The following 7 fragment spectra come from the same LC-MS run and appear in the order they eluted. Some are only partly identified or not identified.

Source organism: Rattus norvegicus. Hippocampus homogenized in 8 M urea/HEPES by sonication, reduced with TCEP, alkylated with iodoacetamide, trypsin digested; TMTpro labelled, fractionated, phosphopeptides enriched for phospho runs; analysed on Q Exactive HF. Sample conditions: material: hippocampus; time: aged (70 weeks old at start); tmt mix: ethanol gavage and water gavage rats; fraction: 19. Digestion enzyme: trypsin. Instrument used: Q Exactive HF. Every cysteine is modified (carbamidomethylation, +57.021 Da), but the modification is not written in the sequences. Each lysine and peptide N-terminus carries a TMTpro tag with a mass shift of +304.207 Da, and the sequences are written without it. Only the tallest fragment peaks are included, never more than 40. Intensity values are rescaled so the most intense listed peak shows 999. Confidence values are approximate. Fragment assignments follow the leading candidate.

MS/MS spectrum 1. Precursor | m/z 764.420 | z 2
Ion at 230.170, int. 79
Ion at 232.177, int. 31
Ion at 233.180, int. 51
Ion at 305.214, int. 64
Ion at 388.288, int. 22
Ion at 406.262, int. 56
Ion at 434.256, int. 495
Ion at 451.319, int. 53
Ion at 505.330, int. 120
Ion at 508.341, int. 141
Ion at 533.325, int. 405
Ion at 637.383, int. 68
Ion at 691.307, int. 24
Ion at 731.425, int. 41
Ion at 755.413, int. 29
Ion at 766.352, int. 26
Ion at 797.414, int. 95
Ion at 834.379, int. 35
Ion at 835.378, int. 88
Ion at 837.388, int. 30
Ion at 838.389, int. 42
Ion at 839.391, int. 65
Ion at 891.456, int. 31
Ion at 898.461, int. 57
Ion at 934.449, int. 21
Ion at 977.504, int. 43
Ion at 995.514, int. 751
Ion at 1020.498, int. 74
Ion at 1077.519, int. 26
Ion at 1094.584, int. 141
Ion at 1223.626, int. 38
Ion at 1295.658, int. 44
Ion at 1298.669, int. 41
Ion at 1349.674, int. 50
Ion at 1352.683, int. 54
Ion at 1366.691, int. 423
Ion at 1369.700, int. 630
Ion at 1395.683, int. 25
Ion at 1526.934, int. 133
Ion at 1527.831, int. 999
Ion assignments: y1 at 451.319; y2 at 508.341; y3 at 637.383; y4 at 797.414; y5 at 898.461; y6 at 995.514; y7 at 1094.584; b1 at 434.256; b2 at 533.325; b4 at 731.425; b5 at 891.456; b6 at 1020.498; b7 at 1077.519; y6-18 at 977.504; a1 at 406.262; a2 at 505.330; precursor-18(2+) at 755.413; precursor at 1527.831; tag ion at 305.214
Possible peptides: {"EVPTCEGK": 0.99}
Molecular formula: C53[13C]14H112N12[15N]4O21S
Cleavages seen: 7 of 7
Source protein: Synaptoporin (Synpr, P22831)

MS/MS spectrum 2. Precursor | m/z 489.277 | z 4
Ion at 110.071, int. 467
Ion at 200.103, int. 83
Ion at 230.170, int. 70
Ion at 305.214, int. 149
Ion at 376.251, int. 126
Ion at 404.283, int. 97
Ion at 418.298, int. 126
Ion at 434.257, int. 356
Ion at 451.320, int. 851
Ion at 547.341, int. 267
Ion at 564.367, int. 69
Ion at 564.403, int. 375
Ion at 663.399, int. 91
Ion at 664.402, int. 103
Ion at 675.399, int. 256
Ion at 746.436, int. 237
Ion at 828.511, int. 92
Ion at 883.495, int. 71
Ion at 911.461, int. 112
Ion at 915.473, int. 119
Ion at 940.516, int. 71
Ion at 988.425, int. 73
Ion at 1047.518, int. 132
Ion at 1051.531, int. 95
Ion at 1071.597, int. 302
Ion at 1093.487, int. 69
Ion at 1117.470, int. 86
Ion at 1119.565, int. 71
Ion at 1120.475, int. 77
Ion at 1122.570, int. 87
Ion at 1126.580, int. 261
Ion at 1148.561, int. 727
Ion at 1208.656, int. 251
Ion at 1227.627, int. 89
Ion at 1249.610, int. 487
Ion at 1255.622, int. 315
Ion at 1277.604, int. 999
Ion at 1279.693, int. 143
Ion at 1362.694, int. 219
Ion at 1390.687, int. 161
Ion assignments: y1 at 451.320; y2 at 564.403; y7 at 1071.597; y8 at 1208.656; y9 at 1279.693; b1 at 434.257; b2 at 547.341; b3 at 675.399; b4 at 746.436; b5 at 883.495; b6 at 940.516; b8 at 1148.561; b9 at 1277.604; b10 at 1390.687; a9 at 1249.610; a10 at 1362.694; internal QA at 200.103; imm H at 110.071; tag ion at 305.214
Possible peptides: {"ELQAHGADELLK + a sodium ion in place of a proton (+21.982 Da) (site open)": 0.90}

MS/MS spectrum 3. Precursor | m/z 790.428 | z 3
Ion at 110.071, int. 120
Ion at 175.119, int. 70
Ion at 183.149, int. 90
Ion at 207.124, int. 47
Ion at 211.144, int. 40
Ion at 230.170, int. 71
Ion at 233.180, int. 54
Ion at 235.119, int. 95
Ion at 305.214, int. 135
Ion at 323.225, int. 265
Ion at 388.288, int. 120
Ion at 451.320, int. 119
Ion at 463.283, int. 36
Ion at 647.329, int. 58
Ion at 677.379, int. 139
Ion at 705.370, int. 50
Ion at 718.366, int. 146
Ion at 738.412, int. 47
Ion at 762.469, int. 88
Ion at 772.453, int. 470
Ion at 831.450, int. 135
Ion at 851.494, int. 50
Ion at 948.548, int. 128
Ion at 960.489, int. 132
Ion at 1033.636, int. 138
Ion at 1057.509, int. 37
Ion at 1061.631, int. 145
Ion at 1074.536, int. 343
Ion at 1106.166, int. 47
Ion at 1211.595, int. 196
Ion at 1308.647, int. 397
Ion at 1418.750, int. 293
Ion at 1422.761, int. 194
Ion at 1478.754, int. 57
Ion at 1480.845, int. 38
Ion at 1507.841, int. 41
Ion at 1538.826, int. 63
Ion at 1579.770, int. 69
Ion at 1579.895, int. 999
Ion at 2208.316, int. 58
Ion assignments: y1 at 175.119; y5 at 647.329; y6 at 718.366; y7 at 831.450; y8 at 960.489; y9 at 1074.536; y10 at 1211.595; y11 at 1308.647; y13 at 1478.754; b7 at 948.548; b8 at 1061.631; b12 at 1538.826; y9-17 at 1057.509; a8 at 1033.636; imm H at 110.071; tag ion at 305.214
Possible peptides: {"PIFSAAGLPHNEIAAQICR": 0.99}
Molecular formula: C99[13C]7H170N28[15N]2O29S
Cleavages seen: 10 of 18

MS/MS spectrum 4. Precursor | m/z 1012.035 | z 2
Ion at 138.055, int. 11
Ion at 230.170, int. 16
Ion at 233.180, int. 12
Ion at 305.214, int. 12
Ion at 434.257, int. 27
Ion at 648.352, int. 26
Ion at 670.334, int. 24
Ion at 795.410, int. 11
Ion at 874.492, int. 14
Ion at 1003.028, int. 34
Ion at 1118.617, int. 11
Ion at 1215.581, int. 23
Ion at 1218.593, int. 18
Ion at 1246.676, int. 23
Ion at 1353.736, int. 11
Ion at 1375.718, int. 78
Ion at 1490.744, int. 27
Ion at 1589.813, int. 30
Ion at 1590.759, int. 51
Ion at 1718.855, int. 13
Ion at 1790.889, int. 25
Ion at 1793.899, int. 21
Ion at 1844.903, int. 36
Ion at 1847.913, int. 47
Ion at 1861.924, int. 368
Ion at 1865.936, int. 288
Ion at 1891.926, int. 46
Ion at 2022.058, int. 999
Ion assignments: no assignments
Possible peptides: unknown

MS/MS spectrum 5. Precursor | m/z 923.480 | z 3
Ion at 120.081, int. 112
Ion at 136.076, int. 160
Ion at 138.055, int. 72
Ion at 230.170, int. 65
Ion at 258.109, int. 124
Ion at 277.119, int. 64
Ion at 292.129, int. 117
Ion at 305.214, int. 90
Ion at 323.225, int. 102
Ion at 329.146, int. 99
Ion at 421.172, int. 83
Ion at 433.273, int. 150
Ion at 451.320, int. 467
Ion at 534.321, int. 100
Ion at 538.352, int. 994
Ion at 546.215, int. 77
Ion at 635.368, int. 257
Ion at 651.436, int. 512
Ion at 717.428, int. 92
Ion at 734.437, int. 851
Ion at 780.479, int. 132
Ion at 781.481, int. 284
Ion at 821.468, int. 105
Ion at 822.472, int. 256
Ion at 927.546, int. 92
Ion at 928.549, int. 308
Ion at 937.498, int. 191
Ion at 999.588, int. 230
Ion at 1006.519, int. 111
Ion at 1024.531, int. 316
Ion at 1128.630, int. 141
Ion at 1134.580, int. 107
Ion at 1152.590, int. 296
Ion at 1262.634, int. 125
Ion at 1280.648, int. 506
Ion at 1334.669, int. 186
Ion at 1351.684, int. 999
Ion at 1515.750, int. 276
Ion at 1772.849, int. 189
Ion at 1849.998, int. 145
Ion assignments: y1 at 451.320; y2 at 538.352; y3 at 651.436; y4 at 780.479; y5 at 927.546; b1 at 433.273; b2 at 534.321; b3 at 635.368; b4 at 734.437; b5 at 821.468; internal QE at 258.109; internal FE at 277.119; internal YQ at 292.129; internal QEA at 329.146; internal YQE at 421.172; imm F at 120.081; imm Y at 136.076; tag ion at 305.214
Possible peptides: {"QTTVSN[Deamidated]SQQAYQEAFEISK": 0.65, "QTTVSNSQ[Deamidated]QAYQEAFEISK": 0.10, "QTTVSNSQQAYQ[Deamidated]EAFEISK": 0.10, "QTTVSNSQQ[Deamidated]AYQEAFEISK": 0.10}
Source protein: 14-3-3 protein beta/alpha (Ywhab, P35213)

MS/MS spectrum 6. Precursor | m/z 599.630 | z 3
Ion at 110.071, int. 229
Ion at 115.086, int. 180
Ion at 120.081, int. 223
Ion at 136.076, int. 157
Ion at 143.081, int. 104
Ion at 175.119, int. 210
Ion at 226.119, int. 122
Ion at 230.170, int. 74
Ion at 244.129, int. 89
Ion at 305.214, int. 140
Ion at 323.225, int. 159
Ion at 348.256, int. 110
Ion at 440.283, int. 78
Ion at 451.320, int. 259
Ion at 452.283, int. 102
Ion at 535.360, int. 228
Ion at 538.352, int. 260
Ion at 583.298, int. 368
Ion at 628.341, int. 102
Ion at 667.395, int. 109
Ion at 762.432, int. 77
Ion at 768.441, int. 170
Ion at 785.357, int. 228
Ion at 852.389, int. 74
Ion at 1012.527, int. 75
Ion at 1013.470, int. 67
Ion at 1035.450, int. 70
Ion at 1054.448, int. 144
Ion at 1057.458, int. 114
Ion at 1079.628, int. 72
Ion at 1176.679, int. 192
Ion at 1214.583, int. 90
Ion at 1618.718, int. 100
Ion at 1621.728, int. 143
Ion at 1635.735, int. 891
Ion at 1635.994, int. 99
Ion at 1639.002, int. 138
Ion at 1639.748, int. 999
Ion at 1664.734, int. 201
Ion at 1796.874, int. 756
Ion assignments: y1 at 175.119; y5 at 583.298; y7 at 785.357; y9 at 1035.450; b5 at 762.432; b7 at 1012.527; b9 at 1214.583; precursor at 1796.874; imm F at 120.081; tag ion at 305.214
Possible peptides: {"TGGLEIDSDFGGFR with a sodium ion in place of a proton (+21.982 Da); the site is not settled": 0.40, "anything else": 0.60}

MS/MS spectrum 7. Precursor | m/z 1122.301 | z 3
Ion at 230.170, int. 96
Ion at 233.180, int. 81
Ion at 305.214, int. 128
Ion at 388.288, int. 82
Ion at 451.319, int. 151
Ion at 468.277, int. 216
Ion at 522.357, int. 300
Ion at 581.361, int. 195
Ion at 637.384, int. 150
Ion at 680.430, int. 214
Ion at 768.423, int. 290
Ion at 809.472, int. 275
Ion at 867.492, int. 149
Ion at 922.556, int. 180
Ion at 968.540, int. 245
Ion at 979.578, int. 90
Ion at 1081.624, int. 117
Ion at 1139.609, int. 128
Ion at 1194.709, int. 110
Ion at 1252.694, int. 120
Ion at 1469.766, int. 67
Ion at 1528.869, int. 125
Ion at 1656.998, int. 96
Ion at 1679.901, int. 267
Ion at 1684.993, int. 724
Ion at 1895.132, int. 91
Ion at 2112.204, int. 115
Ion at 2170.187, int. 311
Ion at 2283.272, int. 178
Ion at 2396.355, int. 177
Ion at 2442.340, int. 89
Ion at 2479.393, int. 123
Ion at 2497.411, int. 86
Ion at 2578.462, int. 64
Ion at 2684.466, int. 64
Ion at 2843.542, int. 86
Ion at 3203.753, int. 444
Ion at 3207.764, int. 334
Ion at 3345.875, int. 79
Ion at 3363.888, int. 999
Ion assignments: y1 at 451.319; y2 at 522.357; y3 at 637.384; y4 at 768.423; y5 at 867.492; y6 at 968.540; y7 at 1081.624; y8 at 1194.709; y10 at 1469.766; y12 at 1679.901; y13 at 2112.204; y16 at 2442.340; y18 at 2684.466; b1 at 468.277; b2 at 581.361; b3 at 680.430; b4 at 809.472; b5 at 922.556; b6 at 979.578; b7 at 1139.609; b8 at 1252.694; b9 at 1684.993; b11 at 1895.132; b13 at 2170.187; b14 at 2283.272; b15 at 2396.355; b16 at 2497.411; b16-18 at 2479.393; b17-18 at 2578.462; a9 at 1656.998; precursor at 3363.888; tag ion at 305.214
Possible peptides: {"YLVELGCIKPLCDLLTVMDAK isolated at M+1": 0.99}
Molecular formula: C133[13C]21H258N28[15N]6O41S3
Cleavages seen: 18 of 20
Source protein: Importin subunit alpha-5 (Kpna1, P83953)